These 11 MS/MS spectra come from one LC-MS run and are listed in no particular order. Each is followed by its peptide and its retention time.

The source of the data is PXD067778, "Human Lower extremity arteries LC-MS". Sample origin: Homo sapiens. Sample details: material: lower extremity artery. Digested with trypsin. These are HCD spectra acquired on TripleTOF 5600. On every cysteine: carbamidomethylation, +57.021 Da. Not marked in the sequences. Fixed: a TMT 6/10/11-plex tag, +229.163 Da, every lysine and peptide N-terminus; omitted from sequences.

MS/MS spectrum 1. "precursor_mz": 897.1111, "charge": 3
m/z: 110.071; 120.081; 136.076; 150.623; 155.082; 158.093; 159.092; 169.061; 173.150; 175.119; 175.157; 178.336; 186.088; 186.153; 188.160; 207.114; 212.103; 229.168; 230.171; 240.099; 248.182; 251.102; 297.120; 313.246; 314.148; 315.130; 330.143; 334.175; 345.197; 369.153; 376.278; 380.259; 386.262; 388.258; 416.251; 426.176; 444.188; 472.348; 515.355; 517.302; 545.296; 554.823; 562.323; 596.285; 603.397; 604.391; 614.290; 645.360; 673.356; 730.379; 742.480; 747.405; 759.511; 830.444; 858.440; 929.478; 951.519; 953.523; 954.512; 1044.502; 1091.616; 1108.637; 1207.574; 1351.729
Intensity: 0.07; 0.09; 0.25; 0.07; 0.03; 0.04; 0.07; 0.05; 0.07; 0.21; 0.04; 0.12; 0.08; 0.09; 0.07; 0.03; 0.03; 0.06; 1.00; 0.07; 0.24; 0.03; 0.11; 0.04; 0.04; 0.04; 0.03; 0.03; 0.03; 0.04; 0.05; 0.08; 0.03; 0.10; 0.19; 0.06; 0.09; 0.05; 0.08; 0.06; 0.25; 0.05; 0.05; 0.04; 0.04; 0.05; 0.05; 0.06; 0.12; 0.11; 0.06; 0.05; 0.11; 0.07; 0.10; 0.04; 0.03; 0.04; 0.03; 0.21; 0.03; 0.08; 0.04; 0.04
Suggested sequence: WEQGQADYMGADSFDNIKR, 99%
Matched peaks: 120.08 [immonium F]; 136.08 [immonium Y]; 158.09 [y1-NH3]; 159.09 [immonium W]; 175.12 [y1]; 186.09 [int. QG]; 230.17 [whole tag]; 297.12 [int. EQG-H2O]; 314.15 [int. QGQ]; 315.13 [int. EQG]; 380.26 [y4²⁺]; 388.26 [a1]; 416.25 [b1]; 515.36 [y2-NH3]; 517.30 [a2]; 545.30 [b2]; 554.82 [y7²⁺]; 645.36 [a3]; 673.36 [b3]; 730.38 [b4]; 742.48 [y4-NH3]; 759.51 [y4]; 830.44 [a5]; 858.44 [b5]; 929.48 [b6]; 1044.50 [b7]; 1091.62 [y7-NH3]; 1108.64 [y7]; 1207.57 [b8]; 1351.73 [y10]
Elution time: 65.8 minutes

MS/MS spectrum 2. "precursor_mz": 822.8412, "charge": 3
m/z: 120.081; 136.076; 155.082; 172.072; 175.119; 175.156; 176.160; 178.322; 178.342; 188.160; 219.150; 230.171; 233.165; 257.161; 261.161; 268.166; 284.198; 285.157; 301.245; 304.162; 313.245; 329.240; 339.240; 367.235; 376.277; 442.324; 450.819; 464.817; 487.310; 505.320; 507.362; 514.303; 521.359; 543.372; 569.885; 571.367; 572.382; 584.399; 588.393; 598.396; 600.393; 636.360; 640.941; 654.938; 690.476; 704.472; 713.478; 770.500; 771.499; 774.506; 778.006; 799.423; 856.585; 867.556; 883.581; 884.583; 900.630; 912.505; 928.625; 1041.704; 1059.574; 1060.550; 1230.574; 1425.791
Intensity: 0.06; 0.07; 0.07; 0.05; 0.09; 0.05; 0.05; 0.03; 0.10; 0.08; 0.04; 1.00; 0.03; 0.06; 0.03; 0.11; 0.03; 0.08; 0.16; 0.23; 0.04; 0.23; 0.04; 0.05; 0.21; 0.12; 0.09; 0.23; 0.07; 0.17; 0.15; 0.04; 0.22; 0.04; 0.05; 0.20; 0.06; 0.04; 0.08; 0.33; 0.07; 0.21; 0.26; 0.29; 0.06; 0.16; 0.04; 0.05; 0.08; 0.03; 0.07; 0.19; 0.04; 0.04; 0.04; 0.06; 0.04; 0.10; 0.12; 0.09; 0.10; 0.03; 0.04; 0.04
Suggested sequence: VLEKLPGLVFLYMEK, 99%
Matched peaks: 120.08 [immonium F]; 136.08 [immonium Y]; 155.08 [int. PG]; 230.17 [whole tag]; 233.17 [int. FL-CO]; 261.16 [int. FL]; 268.17 [int. LPG]; 301.25 [a1]; 329.24 [b1]; 367.24 [int. PGLV]; 376.28 [y1]; 442.32 [b2]; 464.82 [b4²⁺]; 487.31 [y2-H2O]; 505.32 [y2]; 514.30 [int. PGLVF]; 521.36 [b5²⁺]; 543.37 [a3]; 569.89 [b6²⁺]; 571.37 [b3]; 598.40 [b7²⁺]; 600.39 [int. LEK]; 636.36 [y3]; 654.94 [b8²⁺]; 704.47 [b9²⁺]; 713.48 [int. LEKL]; 778.01 [b10²⁺]; 799.42 [y4]; 900.63 [a4]; 912.51 [y5]; 928.63 [b4]; 1041.70 [b5]; 1059.57 [y6]
Elution time: 89.6 minutes

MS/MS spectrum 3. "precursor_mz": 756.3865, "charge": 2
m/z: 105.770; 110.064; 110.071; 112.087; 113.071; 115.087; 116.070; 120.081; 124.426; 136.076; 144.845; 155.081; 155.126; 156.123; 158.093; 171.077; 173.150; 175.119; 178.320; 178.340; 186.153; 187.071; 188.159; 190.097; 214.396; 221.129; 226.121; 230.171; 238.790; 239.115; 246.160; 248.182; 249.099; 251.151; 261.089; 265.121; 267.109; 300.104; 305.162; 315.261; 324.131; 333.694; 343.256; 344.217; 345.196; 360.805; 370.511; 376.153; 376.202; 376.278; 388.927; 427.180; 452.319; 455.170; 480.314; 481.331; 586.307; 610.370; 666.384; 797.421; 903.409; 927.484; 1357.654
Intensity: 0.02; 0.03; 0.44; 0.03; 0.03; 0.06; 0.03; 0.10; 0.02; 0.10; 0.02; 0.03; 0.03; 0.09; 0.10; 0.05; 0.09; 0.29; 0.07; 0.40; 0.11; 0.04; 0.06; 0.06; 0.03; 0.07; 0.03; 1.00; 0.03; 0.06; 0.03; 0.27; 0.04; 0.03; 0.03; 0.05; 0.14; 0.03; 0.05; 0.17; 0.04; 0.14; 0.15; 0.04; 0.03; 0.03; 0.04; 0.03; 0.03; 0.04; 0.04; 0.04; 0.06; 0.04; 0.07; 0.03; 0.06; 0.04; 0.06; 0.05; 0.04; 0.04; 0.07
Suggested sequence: LHEGMEYTFR, 90%
Matched peaks: 110.07 [immonium H]; 112.09 [immonium R-NH3]; 120.08 [immonium F]; 136.08 [immonium Y]; 158.09 [y1-NH3]; 175.12 [y1]; 230.17 [whole tag]; 305.16 [y2-NH3]; 315.26 [a1]; 324.13 [int. HEG]; 343.26 [b1]; 452.32 [a2]; 455.17 [int. HEGM]; 480.31 [b2]; 586.31 [y4]; 666.38 [b4]; 797.42 [b5]; 903.41 [y7]
Elution time: 49.6 minutes

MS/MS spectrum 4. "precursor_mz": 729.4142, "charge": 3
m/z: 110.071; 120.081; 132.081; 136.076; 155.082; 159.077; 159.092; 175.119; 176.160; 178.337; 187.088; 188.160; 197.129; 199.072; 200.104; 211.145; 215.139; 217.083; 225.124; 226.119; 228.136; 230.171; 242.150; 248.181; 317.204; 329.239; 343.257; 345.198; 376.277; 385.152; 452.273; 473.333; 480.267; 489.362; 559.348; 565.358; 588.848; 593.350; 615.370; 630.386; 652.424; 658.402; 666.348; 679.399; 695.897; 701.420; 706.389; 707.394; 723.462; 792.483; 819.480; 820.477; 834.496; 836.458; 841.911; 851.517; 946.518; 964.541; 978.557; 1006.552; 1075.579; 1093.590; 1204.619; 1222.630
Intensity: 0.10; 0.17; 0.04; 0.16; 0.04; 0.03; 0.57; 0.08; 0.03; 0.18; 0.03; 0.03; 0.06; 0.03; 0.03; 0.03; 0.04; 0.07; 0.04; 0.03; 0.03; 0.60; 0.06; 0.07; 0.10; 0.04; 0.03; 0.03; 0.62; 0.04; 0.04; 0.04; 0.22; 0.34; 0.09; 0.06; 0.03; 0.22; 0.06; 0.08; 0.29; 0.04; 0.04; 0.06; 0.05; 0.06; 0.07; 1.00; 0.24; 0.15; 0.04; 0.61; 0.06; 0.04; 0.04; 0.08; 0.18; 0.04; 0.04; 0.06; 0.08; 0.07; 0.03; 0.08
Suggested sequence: SYLNIWSELQAYIK, 99%
Matched peaks: 136.08 [immonium Y]; 159.09 [immonium W]; 199.07 [int. SE-H2O]; 200.10 [int. QA]; 217.08 [int. SE]; 228.14 [int. LN]; 230.17 [whole tag]; 242.15 [int. LQ]; 317.20 [b1]; 376.28 [y1]; 452.27 [a2]; 480.27 [b2]; 489.36 [y2]; 565.36 [a3]; 593.35 [b3]; 652.42 [y3]; 679.40 [a4]; 707.39 [b4]; 723.46 [y4]; 792.48 [a5]; 820.48 [b5]; 834.50 [y5-NH3]; 851.52 [y5]; 978.56 [a6]; 1006.55 [b6]; 1075.58 [b7-H2O]; 1093.59 [b7]; 1204.62 [b8-H2O]; 1222.63 [b8]
Elution time: 91.9 minutes

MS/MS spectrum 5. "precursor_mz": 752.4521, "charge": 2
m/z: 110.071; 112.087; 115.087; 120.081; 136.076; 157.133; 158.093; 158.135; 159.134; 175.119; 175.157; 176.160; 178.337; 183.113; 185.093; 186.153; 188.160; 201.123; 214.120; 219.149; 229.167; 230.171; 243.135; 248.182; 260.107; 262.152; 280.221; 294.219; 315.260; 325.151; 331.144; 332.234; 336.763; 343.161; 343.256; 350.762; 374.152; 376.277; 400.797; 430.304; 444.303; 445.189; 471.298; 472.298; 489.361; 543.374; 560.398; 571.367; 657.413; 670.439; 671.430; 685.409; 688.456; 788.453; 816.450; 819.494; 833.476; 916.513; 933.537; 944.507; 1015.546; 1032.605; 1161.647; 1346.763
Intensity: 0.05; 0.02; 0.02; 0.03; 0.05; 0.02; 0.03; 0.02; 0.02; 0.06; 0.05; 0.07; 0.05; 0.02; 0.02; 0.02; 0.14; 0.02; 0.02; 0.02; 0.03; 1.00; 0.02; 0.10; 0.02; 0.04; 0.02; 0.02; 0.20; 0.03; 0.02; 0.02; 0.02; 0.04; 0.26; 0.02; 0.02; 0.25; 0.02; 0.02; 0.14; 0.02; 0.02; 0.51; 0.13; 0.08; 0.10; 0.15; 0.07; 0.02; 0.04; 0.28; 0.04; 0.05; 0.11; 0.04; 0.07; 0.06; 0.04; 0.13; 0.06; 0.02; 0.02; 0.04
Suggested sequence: LEVNMQALK, 99%
Matched peaks: 214.12 [int. VN]; 230.17 [whole tag]; 260.11 [int. MQ]; 315.26 [a1]; 325.15 [int. EVN-H2O]; 331.14 [int. MQA]; 343.16 [int. EVN]; 343.26 [b1]; 374.15 [int. NMQ]; 376.28 [y1]; 444.30 [a2]; 445.19 [int. NMQA]; 472.30 [b2]; 489.36 [y2]; 543.37 [a3]; 560.40 [y3]; 571.37 [b3]; 657.41 [a4]; 671.43 [y4-NH3]; 685.41 [b4]; 688.46 [y4]; 788.45 [a5]; 816.45 [b5]; 819.49 [y5]; 916.51 [y6-NH3]; 933.54 [y6]; 944.51 [b6]; 1015.55 [b7]; 1032.61 [y7]; 1161.65 [y8]
Elution time: 65.4 minutes

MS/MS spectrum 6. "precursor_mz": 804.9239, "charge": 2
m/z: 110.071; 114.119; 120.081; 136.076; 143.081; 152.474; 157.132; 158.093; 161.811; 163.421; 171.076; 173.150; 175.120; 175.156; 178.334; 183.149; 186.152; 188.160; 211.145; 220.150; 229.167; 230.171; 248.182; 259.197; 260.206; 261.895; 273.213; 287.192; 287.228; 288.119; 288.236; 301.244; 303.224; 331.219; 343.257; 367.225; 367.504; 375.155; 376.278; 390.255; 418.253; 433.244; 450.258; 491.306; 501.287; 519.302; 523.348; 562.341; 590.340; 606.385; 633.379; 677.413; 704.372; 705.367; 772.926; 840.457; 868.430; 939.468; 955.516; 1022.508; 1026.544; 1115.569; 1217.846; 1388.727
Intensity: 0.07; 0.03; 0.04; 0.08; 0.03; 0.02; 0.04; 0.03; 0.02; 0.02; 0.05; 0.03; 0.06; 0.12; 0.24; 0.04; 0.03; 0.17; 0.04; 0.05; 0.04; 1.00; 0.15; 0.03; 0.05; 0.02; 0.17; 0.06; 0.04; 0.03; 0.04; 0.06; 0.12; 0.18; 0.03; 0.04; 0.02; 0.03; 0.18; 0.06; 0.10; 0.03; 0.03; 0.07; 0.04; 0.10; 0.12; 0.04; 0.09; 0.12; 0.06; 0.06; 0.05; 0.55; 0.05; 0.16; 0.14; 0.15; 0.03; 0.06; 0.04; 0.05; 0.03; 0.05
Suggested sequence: TSTADYAM[Oxidation]FK, 99%
Matched peaks: 120.08 [immonium F]; 136.08 [immonium Y]; 230.17 [whole tag]; 288.12 [int. TAD]; 303.22 [a1]; 331.22 [b1]; 375.16 [int. STAD]; 376.28 [y1]; 390.26 [a2]; 418.25 [b2]; 491.31 [a3]; 501.29 [b3-H2O]; 519.30 [b3]; 523.35 [y2]; 562.34 [a4]; 590.34 [b4]; 606.39 [y3-CH4SO]; 705.37 [b5]; 772.93 [precursor-CH4SO²⁺]; 868.43 [b6]; 939.47 [b7]; 955.52 [y6-CH4SO]; 1022.51 [b8-CH4SO]
Elution time: 53.5 minutes

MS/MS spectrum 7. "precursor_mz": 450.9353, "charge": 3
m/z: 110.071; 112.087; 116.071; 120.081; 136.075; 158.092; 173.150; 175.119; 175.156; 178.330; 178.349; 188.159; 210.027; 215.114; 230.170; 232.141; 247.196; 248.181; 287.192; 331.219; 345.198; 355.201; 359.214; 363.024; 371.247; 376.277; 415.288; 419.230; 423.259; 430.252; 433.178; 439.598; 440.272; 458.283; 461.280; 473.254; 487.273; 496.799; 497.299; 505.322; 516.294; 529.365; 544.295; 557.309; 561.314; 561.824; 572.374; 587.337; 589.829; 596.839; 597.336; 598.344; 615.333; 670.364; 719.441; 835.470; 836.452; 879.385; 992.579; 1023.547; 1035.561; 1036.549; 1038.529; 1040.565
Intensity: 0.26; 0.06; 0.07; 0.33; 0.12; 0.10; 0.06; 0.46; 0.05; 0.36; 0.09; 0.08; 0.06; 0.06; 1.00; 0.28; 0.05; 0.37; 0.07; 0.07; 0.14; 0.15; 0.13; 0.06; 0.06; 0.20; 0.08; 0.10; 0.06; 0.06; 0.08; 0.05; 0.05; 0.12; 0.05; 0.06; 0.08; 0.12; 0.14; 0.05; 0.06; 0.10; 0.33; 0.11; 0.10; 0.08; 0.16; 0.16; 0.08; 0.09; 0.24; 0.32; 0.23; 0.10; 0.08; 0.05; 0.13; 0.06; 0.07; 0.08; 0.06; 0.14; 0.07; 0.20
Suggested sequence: EAGGAFGKR, 99%
Matched peaks: 112.09 [immonium R-NH3]; 120.08 [immonium F]; 158.09 [y1-NH3]; 175.12 [y1]; 230.17 [whole tag]; 331.22 [a1]; 359.21 [b1]; 430.25 [b2]; 461.28 [y7²⁺]; 487.27 [b3]; 496.80 [y8²⁺]; 497.30 [y8²⁺+i]; 544.30 [b4]; 572.37 [y3-NH3]; 587.34 [a5]; 615.33 [b5]; 719.44 [y4-NH3]; 992.58 [y8]
Elution time: 28.5 minutes

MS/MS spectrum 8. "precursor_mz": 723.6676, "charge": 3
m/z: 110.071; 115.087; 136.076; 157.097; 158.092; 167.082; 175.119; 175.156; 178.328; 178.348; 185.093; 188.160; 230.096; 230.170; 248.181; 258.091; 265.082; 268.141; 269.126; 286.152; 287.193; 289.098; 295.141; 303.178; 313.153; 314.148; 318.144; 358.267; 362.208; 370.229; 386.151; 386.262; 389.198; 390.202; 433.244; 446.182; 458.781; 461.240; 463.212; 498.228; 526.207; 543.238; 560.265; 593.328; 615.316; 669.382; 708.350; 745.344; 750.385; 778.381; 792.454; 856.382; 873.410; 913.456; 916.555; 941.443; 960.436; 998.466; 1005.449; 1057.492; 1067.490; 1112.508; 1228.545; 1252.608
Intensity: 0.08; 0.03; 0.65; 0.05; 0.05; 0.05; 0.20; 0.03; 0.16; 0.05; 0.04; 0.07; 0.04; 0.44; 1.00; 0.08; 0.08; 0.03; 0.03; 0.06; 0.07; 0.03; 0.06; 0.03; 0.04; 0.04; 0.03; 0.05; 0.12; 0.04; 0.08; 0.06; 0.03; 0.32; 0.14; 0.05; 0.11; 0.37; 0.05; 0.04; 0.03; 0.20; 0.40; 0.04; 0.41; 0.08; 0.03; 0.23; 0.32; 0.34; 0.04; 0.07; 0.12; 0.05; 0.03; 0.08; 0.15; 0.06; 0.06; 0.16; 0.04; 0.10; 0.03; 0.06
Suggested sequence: CAPGYYGNPSQGQPCQR, 99%
Matched peaks: 136.08 [immonium Y]; 157.10 [int. PS-CO]; 158.09 [y1-NH3]; 167.08 [int. PS-H2O]; 175.12 [y1]; 185.09 [int. PS]; 230.10 [int. PC-CO]; 230.17 [whole tag]; 258.09 [int. PC]; 269.13 [int. GNP]; 286.15 [y2-NH3]; 289.10 [int. CQ]; 295.14 [int. PSQ-H2O]; 303.18 [y2]; 313.15 [int. PSQ]; 314.15 [int. QGQ]; 318.14 [int. PGY]; 362.21 [a1]; 386.15 [int. QPC]; 390.20 [b1]; 433.24 [a2]; 446.18 [y3-NH3]; 461.24 [b2]; 463.21 [y3]; 543.24 [y4-NH3]; 560.27 [y4]; 615.32 [b4]; 745.34 [y6]; 750.39 [a5]; 778.38 [b5]; 856.38 [y7-NH3]; 873.41 [y7]; 941.44 [b6]; 960.44 [y8]; 998.47 [b7]; 1057.49 [y9]; 1112.51 [b8]; 1228.55 [y11]
Elution time: 37.7 minutes

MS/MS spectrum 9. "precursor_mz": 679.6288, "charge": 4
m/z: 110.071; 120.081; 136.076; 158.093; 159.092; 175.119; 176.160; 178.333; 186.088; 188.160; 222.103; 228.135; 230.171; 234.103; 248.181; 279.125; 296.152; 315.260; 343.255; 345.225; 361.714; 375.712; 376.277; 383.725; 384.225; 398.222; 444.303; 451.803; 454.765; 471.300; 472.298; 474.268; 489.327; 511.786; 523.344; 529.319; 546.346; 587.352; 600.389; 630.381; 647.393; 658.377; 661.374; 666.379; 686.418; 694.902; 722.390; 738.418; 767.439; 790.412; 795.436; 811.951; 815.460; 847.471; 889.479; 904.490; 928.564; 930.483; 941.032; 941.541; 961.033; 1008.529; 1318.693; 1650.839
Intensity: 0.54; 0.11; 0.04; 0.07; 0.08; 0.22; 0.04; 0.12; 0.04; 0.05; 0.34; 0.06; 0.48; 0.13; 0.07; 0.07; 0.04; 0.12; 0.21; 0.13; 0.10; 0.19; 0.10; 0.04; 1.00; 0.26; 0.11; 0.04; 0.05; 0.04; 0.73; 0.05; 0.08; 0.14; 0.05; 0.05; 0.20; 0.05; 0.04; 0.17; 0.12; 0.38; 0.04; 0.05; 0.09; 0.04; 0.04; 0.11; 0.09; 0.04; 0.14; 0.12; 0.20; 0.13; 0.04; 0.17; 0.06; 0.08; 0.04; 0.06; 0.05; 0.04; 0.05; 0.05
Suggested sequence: IEWHLNAFSTKDEVIEAVR, 99%
Matched peaks: 110.07 [immonium H]; 120.08 [immonium F]; 158.09 [y1-NH3]; 159.09 [immonium W]; 175.12 [y1]; 186.09 [int. NA]; 228.14 [int. LN]; 230.17 [whole tag]; 315.26 [a1]; 343.26 [b1]; 345.23 [y3]; 398.22 [b4²⁺]; 444.30 [a2]; 454.77 [b5²⁺]; 472.30 [b2]; 474.27 [y4]; 511.79 [b6²⁺]; 546.35 [int. STK]; 587.35 [y5]; 630.38 [a3]; 658.38 [b3]; 661.37 [int. STKD]; 686.42 [y6]; 694.90 [y10²⁺]; 738.42 [y11²⁺]; 767.44 [a4]; 795.44 [b4]; 811.95 [y12²⁺]; 815.46 [y7]; 847.47 [y13²⁺]; 904.49 [y14²⁺]; 930.48 [y8]; 961.03 [y15²⁺]
Elution time: 73.1 minutes

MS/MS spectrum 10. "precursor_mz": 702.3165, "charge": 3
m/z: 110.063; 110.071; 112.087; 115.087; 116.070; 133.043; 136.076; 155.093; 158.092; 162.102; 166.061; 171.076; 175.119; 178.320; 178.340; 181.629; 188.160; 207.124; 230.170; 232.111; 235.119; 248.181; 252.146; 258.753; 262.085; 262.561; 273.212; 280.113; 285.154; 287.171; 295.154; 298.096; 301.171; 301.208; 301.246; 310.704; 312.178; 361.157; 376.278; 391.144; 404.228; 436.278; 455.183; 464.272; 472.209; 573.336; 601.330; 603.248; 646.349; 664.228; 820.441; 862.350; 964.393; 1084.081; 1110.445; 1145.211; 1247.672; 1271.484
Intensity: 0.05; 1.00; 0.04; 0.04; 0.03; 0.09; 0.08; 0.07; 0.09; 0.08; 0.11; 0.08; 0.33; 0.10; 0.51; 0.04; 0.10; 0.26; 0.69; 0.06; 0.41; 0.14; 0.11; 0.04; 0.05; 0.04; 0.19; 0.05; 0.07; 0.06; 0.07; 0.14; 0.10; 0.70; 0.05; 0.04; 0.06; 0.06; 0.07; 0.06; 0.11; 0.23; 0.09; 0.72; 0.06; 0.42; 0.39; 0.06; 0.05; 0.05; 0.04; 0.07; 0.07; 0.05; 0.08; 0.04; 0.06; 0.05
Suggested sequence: AYHPHCFTCVMCHR, 99%
Matched peaks: 110.07 [immonium H]; 112.09 [immonium R-NH3]; 133.04 [immonium C(cam)]; 136.08 [immonium Y]; 158.09 [y1-NH3]; 175.12 [y1]; 207.12 [int. HP-CO]; 230.17 [whole tag]; 235.12 [int. HP]; 262.09 [int. TC]; 273.21 [a1]; 295.15 [y2-NH3]; 298.10 [int. HC]; 301.17 [b3²⁺]; 301.21 [b1]; 312.18 [y2]; 361.16 [int. TCV]; 391.14 [int. CVM]; 436.28 [a2]; 455.18 [y3-NH3]; 464.27 [b2]; 472.21 [y3]; 573.34 [a3]; 601.33 [b3]; 603.25 [y4]; 862.35 [y6]
Elution time: 31.0 minutes

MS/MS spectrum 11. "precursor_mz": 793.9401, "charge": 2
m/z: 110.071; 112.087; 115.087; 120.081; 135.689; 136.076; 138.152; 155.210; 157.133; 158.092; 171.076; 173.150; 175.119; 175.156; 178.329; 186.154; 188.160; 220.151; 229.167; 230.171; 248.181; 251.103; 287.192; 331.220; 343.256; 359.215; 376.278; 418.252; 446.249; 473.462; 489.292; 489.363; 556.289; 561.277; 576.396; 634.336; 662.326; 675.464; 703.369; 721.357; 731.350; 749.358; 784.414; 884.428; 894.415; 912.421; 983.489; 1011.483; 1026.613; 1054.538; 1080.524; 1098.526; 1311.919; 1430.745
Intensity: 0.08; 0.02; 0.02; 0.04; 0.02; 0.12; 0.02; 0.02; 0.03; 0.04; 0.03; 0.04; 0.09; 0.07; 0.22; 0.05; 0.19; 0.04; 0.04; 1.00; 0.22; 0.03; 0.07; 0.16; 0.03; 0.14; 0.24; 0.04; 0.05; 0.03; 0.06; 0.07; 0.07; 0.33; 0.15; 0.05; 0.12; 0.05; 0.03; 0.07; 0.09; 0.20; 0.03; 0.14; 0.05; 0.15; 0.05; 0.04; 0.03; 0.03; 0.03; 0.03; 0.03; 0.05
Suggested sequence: ESDTSYVSLK, 99%
Matched peaks: 136.08 [immonium Y]; 230.17 [whole tag]; 251.10 [int. SY]; 331.22 [a1]; 359.22 [b1]; 376.28 [y1]; 418.25 [a2]; 446.25 [b2]; 489.36 [y2]; 561.28 [b3]; 576.40 [y3]; 662.33 [b4]; 675.46 [y4]; 721.36 [a5]; 731.35 [b5-H2O]; 749.36 [b5]; 884.43 [a6]; 894.42 [b6-H2O]; 912.42 [b6]; 983.49 [a7]; 1011.48 [b7]; 1026.61 [y7]; 1098.53 [b8]
Elution time: 53.5 minutes